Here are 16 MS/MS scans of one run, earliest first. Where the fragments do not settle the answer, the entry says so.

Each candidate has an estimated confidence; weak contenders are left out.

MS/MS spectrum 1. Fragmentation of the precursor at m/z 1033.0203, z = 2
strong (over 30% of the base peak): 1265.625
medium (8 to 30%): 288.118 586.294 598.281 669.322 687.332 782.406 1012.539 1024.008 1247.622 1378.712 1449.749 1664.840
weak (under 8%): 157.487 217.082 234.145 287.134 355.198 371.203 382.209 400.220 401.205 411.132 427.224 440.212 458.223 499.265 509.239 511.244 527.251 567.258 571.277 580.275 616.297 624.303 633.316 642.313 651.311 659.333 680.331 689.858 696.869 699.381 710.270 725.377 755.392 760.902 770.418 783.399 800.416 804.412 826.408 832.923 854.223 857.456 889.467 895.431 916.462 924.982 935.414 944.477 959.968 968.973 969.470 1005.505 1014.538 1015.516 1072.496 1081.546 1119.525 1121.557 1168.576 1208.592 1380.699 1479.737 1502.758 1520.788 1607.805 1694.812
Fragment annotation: b2 = 217.08, y2 = 234.15, int. GSAA = 287.13, b3 = 288.12, y3 = 371.20, int. AISQ = 400.22, b4 = 401.21, b5-H2O = 440.21, b5 = 458.22, y4 = 499.27, b6-H2O = 527.25, int. PSHSSA = 567.26, y5 = 586.29, b7-H2O = 598.28, b7 = 616.30, y12-H2O^2 = 624.30, y12^2 = 633.32, a8 = 659.33, b8-H2O = 669.32, b8 = 687.33, y13^2 = 689.86, y6 = 699.38, y14^2 = 725.38, y15^2 = 760.90, y7 = 770.42, b9-H2O = 782.41, b9 = 800.42, y16^2 = 804.41, y17^2 = 832.92, y8 = 857.46, y18^2 = 889.47, b19^2 = 916.46, y19^2 = 924.98, y9 = 944.48, b20^2 = 959.97, precursor-H2O^2 = 1024.01, y10 = 1081.55, b12 = 1121.56, y11 = 1168.58, b13 = 1208.59, y12-H2O = 1247.62, y12 = 1265.63, y13 = 1378.71, y14 = 1449.75, b16 = 1479.74, y15-H2O = 1502.76, y15 = 1520.79, y16 = 1607.81, y17 = 1664.84
Proposed sequence: SEALGSAALPSHSSAISQHSK - 99%
Backbone bonds with an ion: 19 of 20
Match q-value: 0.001
Neutral mass: 2064.026 Da
Peptide ends: one end was not made by the enzyme

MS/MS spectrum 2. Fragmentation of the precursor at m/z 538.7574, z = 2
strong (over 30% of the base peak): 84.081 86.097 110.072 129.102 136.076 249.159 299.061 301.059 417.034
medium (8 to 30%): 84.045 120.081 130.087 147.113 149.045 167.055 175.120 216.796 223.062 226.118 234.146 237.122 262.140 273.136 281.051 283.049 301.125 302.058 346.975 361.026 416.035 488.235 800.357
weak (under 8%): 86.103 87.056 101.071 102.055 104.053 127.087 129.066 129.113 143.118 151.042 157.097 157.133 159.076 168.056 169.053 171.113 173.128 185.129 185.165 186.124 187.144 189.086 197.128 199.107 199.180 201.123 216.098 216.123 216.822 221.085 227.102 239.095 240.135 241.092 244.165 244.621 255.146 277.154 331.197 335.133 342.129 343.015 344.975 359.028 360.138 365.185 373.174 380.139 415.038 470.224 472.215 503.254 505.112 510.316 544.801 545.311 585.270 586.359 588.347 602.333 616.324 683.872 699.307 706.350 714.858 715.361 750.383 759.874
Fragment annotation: imm(K-NH3) = 84.08, imm(L/I) = 86.10, imm(N) = 87.06, imm(M) = 104.05, y1-H2O = 129.10, y1-NH3 = 130.09, imm(Y) = 136.08, y1 = 147.11, y2 = 234.15, a2 = 249.16, b2 = 277.15, int. NGY = 335.13, y3 = 365.19, y5 = 585.27, y6 = 699.31, y7 = 800.36
Proposed sequence: YITNGYMSK - 75%; else another sequence or form - 25%
Neutral mass: 1075.500 Da

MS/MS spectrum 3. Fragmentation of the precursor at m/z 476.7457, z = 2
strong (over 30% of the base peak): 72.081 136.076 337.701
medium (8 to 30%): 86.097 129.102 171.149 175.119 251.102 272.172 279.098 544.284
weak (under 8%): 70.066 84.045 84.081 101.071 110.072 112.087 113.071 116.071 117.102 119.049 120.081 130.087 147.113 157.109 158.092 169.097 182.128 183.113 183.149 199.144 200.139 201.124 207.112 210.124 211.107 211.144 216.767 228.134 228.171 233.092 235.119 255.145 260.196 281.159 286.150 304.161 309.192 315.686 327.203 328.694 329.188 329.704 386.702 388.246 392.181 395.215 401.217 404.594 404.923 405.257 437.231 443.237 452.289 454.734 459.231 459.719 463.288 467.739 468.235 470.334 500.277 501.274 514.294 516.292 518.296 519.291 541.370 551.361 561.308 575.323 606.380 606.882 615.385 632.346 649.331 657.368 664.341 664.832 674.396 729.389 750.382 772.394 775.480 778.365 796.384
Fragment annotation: imm(E-H2O) = 84.05, imm(L/I) = 86.10, imm(R-NH3) = 112.09, imm(Y) = 136.08, y1-H2O = 157.11, y1-NH3 = 158.09, y1 = 175.12, a2 = 251.10, b2 = 279.10, y4^2 = 281.16, y2-H2O = 286.15, y2 = 304.16, y5-H2O^2 = 328.69, y5-NH3^2 = 329.19, y5^2 = 337.70, y6-NH3^2 = 386.70, b3 = 392.18, y6^2 = 395.22, y3-NH3 = 443.24, precursor-H2O^2 = 467.74, precursor-NH3^2 = 468.24, y4-NH3 = 544.28, y4 = 561.31, b5 = 649.33, y5-NH3 = 657.37, y5 = 674.40, a6 = 750.38, y6-NH3 = 772.39, b6 = 778.37
Proposed sequence: YDLTRER - 95%
Backbone bonds with an ion: 5 of 6
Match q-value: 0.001
Organism: Mus musculus
Neutral mass: 951.477 Da
Peptide ends: one end was not made by the enzyme

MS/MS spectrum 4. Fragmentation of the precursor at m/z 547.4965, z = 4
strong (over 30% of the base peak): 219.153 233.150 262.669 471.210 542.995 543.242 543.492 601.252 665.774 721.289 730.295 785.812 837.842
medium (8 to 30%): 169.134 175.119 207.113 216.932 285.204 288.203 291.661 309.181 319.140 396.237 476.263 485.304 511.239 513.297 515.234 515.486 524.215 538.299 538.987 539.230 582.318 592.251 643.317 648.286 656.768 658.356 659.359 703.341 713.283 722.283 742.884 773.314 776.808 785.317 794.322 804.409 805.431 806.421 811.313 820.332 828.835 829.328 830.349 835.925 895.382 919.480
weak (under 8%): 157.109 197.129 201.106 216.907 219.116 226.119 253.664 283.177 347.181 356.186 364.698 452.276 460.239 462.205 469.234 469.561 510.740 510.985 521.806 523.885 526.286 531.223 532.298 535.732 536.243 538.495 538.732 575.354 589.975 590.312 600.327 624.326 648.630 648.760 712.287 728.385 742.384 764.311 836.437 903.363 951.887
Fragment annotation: b2 = 285.20, b5-H2O^2 = 291.66, b6-NH3^2 = 356.19, b6^2 = 364.70, a4 = 485.30, b4 = 513.30, y9^2 = 535.73, precursor-H2O^4 = 543.00, precursor-NH3^4 = 543.24, precursor-NH3^4 M+1 = 543.49, b5-H2O = 582.32, y10-H2O^2 = 592.25, b5 = 600.33, y10^2 = 601.25, y6 = 643.32, b16^3 = 648.29, y11-H2O^2 = 656.77, y11^2 = 665.77, y12-H2O^2 = 721.29, b6 = 728.39, y12^2 = 730.30, b12-NH3^2 = 764.31, y13-H2O^2 = 785.32, y13-NH3^2 = 785.81, y13^2 = 794.32, y14-H2O^2 = 828.84, y14-NH3^2 = 829.33, y14^2 = 837.84, y15^2 = 903.36, y16^2 = 951.89
Proposed sequence: RKPMSQEEMEFIQRGGPE + a calcium ion in place of two protons (+37.947 Da) (site open) - 90%
Neutral mass: 2185.957 Da

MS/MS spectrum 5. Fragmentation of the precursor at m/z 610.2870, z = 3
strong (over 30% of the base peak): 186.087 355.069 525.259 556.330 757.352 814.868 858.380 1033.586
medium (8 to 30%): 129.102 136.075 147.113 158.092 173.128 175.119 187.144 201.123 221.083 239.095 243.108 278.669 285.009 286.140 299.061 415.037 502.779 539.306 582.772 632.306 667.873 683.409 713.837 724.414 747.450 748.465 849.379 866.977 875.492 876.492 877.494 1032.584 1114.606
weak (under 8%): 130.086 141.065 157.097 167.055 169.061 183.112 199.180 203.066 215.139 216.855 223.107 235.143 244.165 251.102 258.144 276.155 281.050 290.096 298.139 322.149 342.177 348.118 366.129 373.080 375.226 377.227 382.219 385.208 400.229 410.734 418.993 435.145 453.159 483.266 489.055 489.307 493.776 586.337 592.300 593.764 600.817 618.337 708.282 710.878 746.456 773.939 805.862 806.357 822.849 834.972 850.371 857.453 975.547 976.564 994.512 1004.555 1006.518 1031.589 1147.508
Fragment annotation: imm(Y) = 136.08, y1-NH3 = 158.09, a2 = 173.13, y1 = 175.12, b2-H2O = 183.11, b2 = 201.12, int. SD = 203.07, int. SY-CO = 223.11, int. SY = 251.10, y4^2 = 278.67, int. SDS = 290.10, b3-H2O = 298.14, int. DSY-H2O = 348.12, int. DSY = 366.13, int. PQR = 382.22, int. SDSY = 453.16, y9^2 = 525.26, y4-NH3 = 539.31, y4 = 556.33, y10^2 = 582.77, y11^2 = 632.31, y12^2 = 713.84, y13^2 = 757.35, y14-H2O^2 = 805.86, y14-NH3^2 = 806.36, y14^2 = 814.87, y15-H2O^2 = 849.38, y15^2 = 858.38, y10-NH3 = 1147.51
Proposed sequence: ISDSYVDGSSFDPQRR - 99%
Backbone bonds with an ion: 9 of 15
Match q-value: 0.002
Organism: Mus musculus
Neutral mass: 1827.839 Da
Peptide ends: one end was not made by the enzyme

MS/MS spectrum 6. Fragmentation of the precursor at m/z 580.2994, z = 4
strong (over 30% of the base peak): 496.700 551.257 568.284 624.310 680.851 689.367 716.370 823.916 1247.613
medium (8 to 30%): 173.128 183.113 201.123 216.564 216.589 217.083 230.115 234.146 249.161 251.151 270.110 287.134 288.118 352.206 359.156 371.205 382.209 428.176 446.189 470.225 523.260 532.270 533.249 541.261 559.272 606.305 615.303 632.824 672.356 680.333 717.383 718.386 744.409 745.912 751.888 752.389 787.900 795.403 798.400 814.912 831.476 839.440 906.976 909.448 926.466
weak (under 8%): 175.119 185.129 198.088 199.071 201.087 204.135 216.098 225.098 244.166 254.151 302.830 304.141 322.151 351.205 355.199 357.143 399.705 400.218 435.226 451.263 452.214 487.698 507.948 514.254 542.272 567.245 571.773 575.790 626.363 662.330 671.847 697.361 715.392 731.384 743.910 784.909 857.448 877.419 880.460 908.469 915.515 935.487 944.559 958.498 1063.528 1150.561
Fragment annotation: a2 = 173.13, b2-H2O = 183.11, int. AL = 185.13, int. S(-h2o)Q = 198.09, int. SE-H2O = 199.07, int. EA = 201.09, b2 = 201.12, int. GSA = 216.10, int. SE = 217.08, int. SH = 225.10, int. SAA = 230.12, y2 = 234.15, a3 = 244.17, b3-H2O = 254.15, int. ASE-H2O = 270.11, int. GSAA = 287.13, int. ASE = 288.12, int. PSH-H2O = 304.14, int. PSH = 322.15, int. ASEA = 359.16, y3 = 371.21, int. AIS(-h2o)Q = 382.21, b5-H2O = 470.23, y10-H2O^2 = 523.26, y10^2 = 532.27, b6-H2O = 541.26, y5-NH3 = 551.26, b6 = 559.27, y5 = 568.28, y11^2 = 575.79, y12-H2O^2 = 615.30, y12^2 = 624.31, y13-H2O^2 = 671.85, b7 = 672.36, y13^2 = 680.85, y14^2 = 716.37, y15^2 = 751.89, y15^2 M+1 = 752.39, y16^2 = 795.40, b9-H2O = 798.40, y17-H2O^2 = 814.91, y17^2 = 823.92, y8 = 839.44, y18^2 = 880.46, y19-H2O^2 = 906.98, y9-H2O = 908.47, y9-NH3 = 909.45, y9 = 926.47, y10 = 1063.53, y11 = 1150.56, y12 = 1247.61
Proposed sequence: LSASEALGSAALPSHSSAIS(-h2o)QHSK - 65%; else LSASEALGSAALPSHS(-h2o)SAISQHSK - 20%; else another sequence or form - 15%
Organism: Mus musculus
Neutral mass: 2317.168 Da

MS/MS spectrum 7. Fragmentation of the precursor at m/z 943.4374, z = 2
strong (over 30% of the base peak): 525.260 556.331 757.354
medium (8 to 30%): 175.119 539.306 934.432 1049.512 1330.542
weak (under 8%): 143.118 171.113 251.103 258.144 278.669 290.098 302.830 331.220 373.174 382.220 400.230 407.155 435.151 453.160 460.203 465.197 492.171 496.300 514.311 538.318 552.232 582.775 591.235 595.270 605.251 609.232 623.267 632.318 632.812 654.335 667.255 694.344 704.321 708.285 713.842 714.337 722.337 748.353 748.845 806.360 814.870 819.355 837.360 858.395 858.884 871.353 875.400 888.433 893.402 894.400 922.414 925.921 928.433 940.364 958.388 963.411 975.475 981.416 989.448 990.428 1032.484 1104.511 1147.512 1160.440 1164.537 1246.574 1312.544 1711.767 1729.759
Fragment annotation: a2 = 143.12, b2 = 171.11, y1 = 175.12, int. SY = 251.10, b3 = 258.14, int. SDS = 290.10, y2 = 331.22, b4 = 373.17, int. PQR = 382.22, int. SDSY = 453.16, b5 = 460.20, int. DSYV = 465.20, y9^2 = 525.26, y4-H2O = 538.32, y4-NH3 = 539.31, y4 = 556.33, y10^2 = 582.78, a6 = 595.27, b6-H2O = 605.25, b6 = 623.27, y5-NH3 = 654.34, a7 = 694.34, b7-H2O = 704.32, y12^2 = 713.84, y12^2 M+1 = 714.34, b7 = 722.34, y13-H2O^2 = 748.35, y13-NH3^2 = 748.85, y13^2 = 757.35, y14-NH3^2 = 806.36, y14^2 = 814.87, b8-H2O = 819.36, b8 = 837.36, y7-NH3 = 888.43, precursor-H2O^2 = 934.43, b10-H2O = 963.41, y8-NH3 = 975.48, b10 = 981.42, y9-NH3 = 1032.48, y9 = 1049.51, y10-NH3 = 1147.51, y10 = 1164.54, y11-NH3 = 1246.57, b13-H2O = 1312.54, b13 = 1330.54, b16 = 1711.77
Proposed sequence: GISDSYVDGSSFDPQRR - 99%
Backbone bonds with an ion: 11 of 16
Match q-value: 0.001
Organism: Mus musculus
Neutral mass: 1884.860 Da
Peptide ends: one end was not made by the enzyme

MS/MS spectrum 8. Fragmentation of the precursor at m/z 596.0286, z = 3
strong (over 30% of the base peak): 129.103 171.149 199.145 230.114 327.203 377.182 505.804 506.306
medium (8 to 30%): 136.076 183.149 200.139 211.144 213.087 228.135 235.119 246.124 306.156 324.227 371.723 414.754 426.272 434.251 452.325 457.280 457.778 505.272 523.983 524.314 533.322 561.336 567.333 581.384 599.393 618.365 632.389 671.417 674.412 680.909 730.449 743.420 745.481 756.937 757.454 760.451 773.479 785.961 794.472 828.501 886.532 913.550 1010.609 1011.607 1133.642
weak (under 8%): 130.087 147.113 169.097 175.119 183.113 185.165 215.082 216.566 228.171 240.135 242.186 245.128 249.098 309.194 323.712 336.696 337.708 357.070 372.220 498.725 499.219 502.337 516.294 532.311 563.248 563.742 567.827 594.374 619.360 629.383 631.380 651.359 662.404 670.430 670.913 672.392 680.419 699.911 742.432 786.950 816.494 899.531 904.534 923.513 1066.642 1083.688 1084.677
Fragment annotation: a2 = 171.15, b2 = 199.15, y2-NH3 = 213.09, y2 = 230.11, int. PHA = 306.16, b3-H2O = 309.19, int. PLI = 324.23, b3 = 327.20, y3 = 377.18, y7^2 = 414.75, b4 = 426.27, int. KPHA = 434.25, int. PLIK = 452.33, int. LIKF = 502.34, y4 = 505.27, int. PHAPL = 516.29, y10^2 = 567.33, int. PLIKF = 599.39, y5 = 618.37, y11^2 = 631.38, y12-NH3^2 = 672.39, y12^2 = 680.91, y13^2 = 730.45, y14-NH3^2 = 785.96, y14^2 = 794.47, y7 = 828.50, y8 = 899.53, y10 = 1133.64
Proposed sequence: VVQVVKPHAPLIKFPN - 99%
Backbone bonds with an ion: 11 of 15
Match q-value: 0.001
Neutral mass: 1785.064 Da
Peptide ends: one end was not made by the enzyme

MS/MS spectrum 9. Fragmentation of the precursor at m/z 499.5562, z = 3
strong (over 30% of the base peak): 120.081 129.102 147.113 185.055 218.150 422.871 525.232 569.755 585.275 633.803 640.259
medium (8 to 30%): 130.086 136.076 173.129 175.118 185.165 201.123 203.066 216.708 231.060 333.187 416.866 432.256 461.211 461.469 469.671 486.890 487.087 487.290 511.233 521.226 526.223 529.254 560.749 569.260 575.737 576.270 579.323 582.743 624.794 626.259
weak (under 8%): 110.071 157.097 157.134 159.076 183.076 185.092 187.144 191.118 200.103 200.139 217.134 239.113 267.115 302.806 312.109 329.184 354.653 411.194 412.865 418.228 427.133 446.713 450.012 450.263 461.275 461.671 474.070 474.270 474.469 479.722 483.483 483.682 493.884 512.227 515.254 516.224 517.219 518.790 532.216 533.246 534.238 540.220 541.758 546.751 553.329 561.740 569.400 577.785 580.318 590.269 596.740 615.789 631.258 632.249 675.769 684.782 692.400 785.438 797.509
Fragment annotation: y1-H2O = 129.10, y1-NH3 = 130.09, y1 = 147.11, y2-H2O = 200.14, y2-NH3 = 201.12, a2 = 203.07, y2 = 218.15, b2 = 231.06, y12^3 = 422.87, y13^3 = 461.21, precursor-NH3^3 = 493.88, y10-NH3^2 = 533.25, y10^2 = 541.76, y5 = 569.26, y11-H2O^2 = 576.27, y11^2 = 585.28, y12-H2O^2 = 624.79, y12^2 = 633.80
Proposed sequence: DDPSQSANLLAEAK with a calcium ion in place of two protons (+37.947 Da); the site is not settled - 40%; else another sequence or form - 60%
Neutral mass: 1495.647 Da

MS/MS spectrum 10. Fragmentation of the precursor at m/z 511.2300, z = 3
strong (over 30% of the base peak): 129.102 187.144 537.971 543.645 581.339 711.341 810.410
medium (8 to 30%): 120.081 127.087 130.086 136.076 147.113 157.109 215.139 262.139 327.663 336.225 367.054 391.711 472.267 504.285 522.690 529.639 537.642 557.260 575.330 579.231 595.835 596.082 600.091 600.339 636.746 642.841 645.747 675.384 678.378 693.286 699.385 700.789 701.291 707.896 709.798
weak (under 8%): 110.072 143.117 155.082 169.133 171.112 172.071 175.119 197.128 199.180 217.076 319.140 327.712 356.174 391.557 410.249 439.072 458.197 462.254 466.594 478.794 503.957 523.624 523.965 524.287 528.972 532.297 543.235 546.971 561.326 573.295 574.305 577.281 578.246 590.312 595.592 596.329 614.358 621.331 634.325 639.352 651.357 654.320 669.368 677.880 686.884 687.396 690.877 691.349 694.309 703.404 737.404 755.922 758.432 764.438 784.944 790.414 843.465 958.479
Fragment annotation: imm(H) = 110.07, imm(F) = 120.08, y1-H2O = 129.10, y1-NH3 = 130.09, imm(Y) = 136.08, a2 = 143.12, y1 = 147.11, b2 = 171.11, y2 = 262.14, y5 = 577.28, b10^2 = 579.23, b12^2 = 693.29, y12-H2O^2 = 700.79, y12-H2O^2 M+1 = 701.29, y12^2 = 709.80
Proposed sequence: LGFYGLHESDLDK with a calcium ion in place of two protons (+37.947 Da); the site is not settled - 65%; else another sequence or form - 35%
Neutral mass: 1530.668 Da

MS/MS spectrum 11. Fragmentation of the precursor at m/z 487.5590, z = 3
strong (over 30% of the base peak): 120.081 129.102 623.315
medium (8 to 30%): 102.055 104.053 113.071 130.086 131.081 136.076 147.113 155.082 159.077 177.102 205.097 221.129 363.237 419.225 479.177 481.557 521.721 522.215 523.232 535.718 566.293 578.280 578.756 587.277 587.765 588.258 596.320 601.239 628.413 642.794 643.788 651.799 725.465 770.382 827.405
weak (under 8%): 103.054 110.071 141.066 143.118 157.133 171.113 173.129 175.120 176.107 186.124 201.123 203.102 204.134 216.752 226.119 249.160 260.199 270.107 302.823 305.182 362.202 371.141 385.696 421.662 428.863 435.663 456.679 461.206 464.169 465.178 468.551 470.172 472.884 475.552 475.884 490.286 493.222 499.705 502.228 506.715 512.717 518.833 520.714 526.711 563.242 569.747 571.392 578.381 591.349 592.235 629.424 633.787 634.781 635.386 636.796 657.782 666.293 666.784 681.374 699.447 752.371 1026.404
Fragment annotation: imm(E) = 102.06, imm(M) = 104.05, y1-H2O = 129.10, y1-NH3 = 130.09, a2 = 131.08, b2-H2O = 141.07, y1 = 147.11, b2 = 159.08, y2 = 260.20, b3-H2O = 270.11, y13^3 = 468.55, precursor-H2O^3 = 481.56, y9-H2O^2 = 493.22, y9^2 = 502.23, y11-H2O^2 = 578.28, y11^2 = 587.28, y5 = 591.35, y12-H2O^2 = 642.79, y12^2 = 651.80
Proposed sequence: GTEGLSASESLMLK with a calcium ion in place of two protons (+37.947 Da); the site is not settled - 40%; else another sequence or form - 60%
Neutral mass: 1459.655 Da

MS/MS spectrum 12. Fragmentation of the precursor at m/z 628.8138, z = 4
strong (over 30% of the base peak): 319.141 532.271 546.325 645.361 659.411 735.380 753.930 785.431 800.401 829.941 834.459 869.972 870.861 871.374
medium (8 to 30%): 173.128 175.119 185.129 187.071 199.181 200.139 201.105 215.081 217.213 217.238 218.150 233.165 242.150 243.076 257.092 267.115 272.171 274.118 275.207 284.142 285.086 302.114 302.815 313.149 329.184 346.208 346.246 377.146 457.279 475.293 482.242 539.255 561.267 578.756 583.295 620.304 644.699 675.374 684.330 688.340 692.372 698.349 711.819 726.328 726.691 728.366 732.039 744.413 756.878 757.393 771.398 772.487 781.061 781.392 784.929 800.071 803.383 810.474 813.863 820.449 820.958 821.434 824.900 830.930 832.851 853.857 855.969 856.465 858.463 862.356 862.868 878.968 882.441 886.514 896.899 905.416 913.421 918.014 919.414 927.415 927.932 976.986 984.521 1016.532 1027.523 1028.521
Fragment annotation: y2 = 275.21, b3-NH3 = 302.11, int. PSQ = 313.15, b3 = 319.14, int. IQS = 329.18, y3 = 346.25, y4-H2O = 457.28, y4 = 475.29, y5 = 546.33, b10^2 = 578.76, y6 = 659.41, y20^3 = 732.04, y7 = 772.49, y21^3 = 781.06, y21^3 M+1 = 781.39, y22^3 = 800.07, y22^3 M+1 = 800.40, b15^2 = 813.86, b16-NH3^2 = 862.36, b17^2 = 927.42, y18^2 = 976.99
Proposed sequence: NGFIQSLKDDPSQSANLLAEAKK with a calcium ion in place of two protons (+37.947 Da); the site is not settled - 90%
Organism: Staphylococcus aureus
Neutral mass: 2511.226 Da

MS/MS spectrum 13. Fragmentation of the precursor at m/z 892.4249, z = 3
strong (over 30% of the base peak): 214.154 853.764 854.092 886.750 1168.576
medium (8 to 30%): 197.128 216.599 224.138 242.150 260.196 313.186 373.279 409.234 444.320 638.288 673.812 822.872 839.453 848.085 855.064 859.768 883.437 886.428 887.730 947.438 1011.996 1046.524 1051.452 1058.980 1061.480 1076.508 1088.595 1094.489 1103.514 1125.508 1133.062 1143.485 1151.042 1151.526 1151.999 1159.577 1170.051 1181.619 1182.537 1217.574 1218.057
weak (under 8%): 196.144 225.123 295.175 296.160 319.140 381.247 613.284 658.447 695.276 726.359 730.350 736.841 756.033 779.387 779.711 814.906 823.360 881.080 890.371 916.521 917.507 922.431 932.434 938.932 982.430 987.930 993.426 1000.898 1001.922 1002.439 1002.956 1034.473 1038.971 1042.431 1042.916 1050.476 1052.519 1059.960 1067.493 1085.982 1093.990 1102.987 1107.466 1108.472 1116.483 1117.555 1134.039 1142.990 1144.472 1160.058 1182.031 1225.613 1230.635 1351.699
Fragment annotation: a2 = 214.15, b2-H2O = 224.14, b2-NH3 = 225.12, b2 = 242.15, y2 = 260.20, b3-H2O = 295.18, b3-NH3 = 296.16, b3 = 313.19, y3 = 373.28, y4 = 444.32, y6 = 658.45, b11-NH3^2 = 673.81, y15-H3PO4^2 = 814.91, precursor-H3PO4^3 = 859.77, y16-H3PO4^2 = 883.44, precursor-H2O^3 = 886.43, precursor-NH3^3 = 886.75, y8 = 916.52, y16^2 = 932.43, y17-NH3^2 = 987.93, b17-NH3^2 = 1000.90, y18-H3PO4^2 = 1012.00, b9-NH3 = 1061.48, b19-H3PO4^2 = 1067.49, y19-H3PO4^2 = 1076.51, y10 = 1088.60, b20-H3PO4^2 = 1102.99, b19-H2O^2 = 1107.47, b19^2 = 1116.48, y19^2 = 1125.51, y20-H3PO4^2 = 1133.06, b20-H2O^2 = 1142.99, b20-NH3^2 = 1143.49, b20^2 = 1152.00, y21-H3PO4^2 = 1168.58, y20^2 = 1182.03, y20^2 M+1 = 1182.54, y21^2 = 1217.57
Proposed sequence: QLALEEQHEREGS(ph)GDEETLALLK - 90%
Backbone bonds with an ion: 10 of 22
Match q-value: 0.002
Organism: Mus musculus
Neutral mass: 2674.253 Da

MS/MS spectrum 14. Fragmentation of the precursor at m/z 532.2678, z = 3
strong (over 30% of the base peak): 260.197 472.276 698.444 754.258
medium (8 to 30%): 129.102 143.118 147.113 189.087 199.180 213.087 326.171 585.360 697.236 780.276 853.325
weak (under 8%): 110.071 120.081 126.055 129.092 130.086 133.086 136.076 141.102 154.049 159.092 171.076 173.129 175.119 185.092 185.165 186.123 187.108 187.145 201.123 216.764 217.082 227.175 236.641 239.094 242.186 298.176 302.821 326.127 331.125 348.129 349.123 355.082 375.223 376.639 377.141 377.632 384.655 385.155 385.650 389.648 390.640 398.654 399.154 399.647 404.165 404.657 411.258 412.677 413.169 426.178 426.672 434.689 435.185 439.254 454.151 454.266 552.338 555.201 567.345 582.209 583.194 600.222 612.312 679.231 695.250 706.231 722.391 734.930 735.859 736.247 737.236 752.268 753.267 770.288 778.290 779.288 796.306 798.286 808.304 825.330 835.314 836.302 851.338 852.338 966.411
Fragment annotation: y1-H2O = 129.10, y1-NH3 = 130.09, y1 = 147.11, int. TV-CO = 173.13, int. PD-CO = 185.09, a2 = 189.09, int. II-CO = 199.18, int. TV = 201.12, int. PD = 213.09, b2 = 217.08, int. II = 227.18, y4^2 = 236.64, y2-H2O = 242.19, y2 = 260.20, int. IPD = 326.17, b3 = 331.13, y3 = 375.22, b4-NH3 = 413.17, int. IIPD = 439.25, y4-H2O = 454.27, y4 = 472.28, a5 = 555.20, y5-H2O = 567.35, b5 = 583.19, y5 = 585.36, b6-H2O = 679.23, b6 = 697.24, y6 = 698.44, a7 = 770.29, b7-H2O = 780.28, b7 = 798.29
Proposed sequence: SENVENTVIIPDIK + an aluminium ion in place of three protons (+23.958 Da) (site open) - 90%
Organism: Mus musculus
Neutral mass: 1593.782 Da

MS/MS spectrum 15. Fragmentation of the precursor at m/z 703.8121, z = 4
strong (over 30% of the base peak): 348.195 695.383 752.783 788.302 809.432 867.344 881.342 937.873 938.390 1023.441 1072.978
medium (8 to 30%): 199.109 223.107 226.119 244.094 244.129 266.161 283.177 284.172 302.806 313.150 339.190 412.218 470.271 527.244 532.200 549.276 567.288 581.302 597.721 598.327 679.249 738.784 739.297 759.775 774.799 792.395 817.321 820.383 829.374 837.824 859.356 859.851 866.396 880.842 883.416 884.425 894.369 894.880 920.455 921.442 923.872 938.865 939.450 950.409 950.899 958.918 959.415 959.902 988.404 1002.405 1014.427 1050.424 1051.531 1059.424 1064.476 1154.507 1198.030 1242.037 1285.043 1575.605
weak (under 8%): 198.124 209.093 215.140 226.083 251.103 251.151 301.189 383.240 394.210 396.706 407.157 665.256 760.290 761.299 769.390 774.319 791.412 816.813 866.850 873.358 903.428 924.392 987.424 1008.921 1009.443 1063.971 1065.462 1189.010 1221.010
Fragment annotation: b3-H2O = 226.12, b3 = 244.13, y2-H2O = 266.16, y2 = 284.17, b4-H2O = 313.15, y6-H2O^2 = 339.19, y6^2 = 348.20, y3 = 383.24, y7-NH3^2 = 396.71, int. PQSV = 412.22, y4 = 470.27, int. PQSVH = 549.28, y5-NH3 = 581.30, y5 = 598.33, y6 = 695.38, y7-H2O = 791.41, y7-NH3 = 792.40, y7 = 809.43, y8-H2O = 920.46, y8-NH3 = 921.44, y15-NH3^2 = 950.41, y15^2 = 958.92, y15^2 M+1 = 959.42, y16-H2O^2 = 1014.43, y16^2 = 1023.44, y17-H2O^2 = 1063.97, y17-H2O^2 M+1 = 1064.48, y17^2 = 1072.98, y18^2 = 1154.51, y19-H2O^2 = 1189.01, y19^2 = 1198.03, y21^2 = 1285.04, b14 = 1575.61
Proposed sequence: SGVSSSYVEEMYFAWLENPQSVHK plus a calcium ion in place of two protons (+37.947 Da), site not determined - 90%
Organism: Mus musculus
Neutral mass: 2811.219 Da

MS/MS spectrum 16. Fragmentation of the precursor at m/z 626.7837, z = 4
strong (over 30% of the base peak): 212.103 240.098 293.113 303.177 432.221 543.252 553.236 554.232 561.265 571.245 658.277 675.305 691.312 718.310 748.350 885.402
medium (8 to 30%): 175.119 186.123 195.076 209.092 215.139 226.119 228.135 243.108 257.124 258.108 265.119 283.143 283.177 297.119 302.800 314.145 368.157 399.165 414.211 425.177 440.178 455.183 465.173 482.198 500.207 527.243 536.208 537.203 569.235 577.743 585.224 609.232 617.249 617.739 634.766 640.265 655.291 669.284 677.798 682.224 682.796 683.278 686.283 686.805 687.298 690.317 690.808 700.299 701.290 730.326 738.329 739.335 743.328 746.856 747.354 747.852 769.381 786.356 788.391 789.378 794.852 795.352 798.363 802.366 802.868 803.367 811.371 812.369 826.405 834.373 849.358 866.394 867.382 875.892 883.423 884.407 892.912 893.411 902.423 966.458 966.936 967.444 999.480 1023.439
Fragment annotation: no assignments
Proposed sequence: none found
Neutral mass: 2503.106 Da

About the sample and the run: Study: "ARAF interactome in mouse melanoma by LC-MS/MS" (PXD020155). Derived from Mus musculus. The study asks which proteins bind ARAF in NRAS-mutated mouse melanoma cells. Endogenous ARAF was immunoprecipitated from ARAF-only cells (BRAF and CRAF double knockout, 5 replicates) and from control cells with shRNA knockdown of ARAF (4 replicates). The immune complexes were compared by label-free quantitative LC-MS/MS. Sample details: strain: NRAS-mutated mouse melanoma cells; material: cultured melanoma cells; medium: HAM F-12 with 10% fetal bovine serum; extract: anti-ARAF immunoprecipitation, on-bead tryptic digest. enzyme=trypsin. Instrument used: Q Exactive HF-X. Fragmentation used: HCD.